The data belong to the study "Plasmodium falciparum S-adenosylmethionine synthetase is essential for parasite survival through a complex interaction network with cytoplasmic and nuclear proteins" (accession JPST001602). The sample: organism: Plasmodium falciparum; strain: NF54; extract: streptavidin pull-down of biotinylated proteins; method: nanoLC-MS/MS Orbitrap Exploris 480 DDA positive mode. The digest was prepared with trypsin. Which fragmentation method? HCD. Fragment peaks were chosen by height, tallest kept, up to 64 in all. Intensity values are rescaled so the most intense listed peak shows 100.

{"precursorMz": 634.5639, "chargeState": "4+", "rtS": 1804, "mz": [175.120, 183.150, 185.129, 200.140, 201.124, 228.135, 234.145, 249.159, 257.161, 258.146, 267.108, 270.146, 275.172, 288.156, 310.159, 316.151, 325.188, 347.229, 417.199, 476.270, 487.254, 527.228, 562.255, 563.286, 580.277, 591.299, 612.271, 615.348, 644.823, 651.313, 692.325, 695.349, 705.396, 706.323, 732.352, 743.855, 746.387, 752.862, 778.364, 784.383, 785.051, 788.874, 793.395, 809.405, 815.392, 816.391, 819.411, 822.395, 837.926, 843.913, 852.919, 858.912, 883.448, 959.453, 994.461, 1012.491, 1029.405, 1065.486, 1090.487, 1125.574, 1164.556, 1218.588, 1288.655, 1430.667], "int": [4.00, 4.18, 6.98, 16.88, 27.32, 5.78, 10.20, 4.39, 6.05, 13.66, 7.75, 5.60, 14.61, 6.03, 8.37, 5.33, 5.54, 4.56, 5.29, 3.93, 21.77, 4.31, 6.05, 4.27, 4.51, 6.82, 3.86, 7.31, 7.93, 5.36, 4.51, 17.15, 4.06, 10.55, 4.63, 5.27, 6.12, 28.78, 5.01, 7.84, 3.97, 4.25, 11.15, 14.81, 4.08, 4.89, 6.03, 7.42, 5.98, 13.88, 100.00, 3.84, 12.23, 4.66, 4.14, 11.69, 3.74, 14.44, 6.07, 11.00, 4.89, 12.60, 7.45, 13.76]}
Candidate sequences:
#1 ALEHTK[+226.0776]TLNHVDMLDDELSK (65%)
Neutral mass: 2534.226 Da
Peak assignments:
1065.486	y9
793.395	b12²⁺
706.323	y6
234.145	y2
784.383	y18³⁺
185.129	b2
591.299	y5
819.411	y7
651.313	y11²⁺
1164.556	y10
347.229	y3
815.392	y14²⁺
476.270	y4
858.912	b13²⁺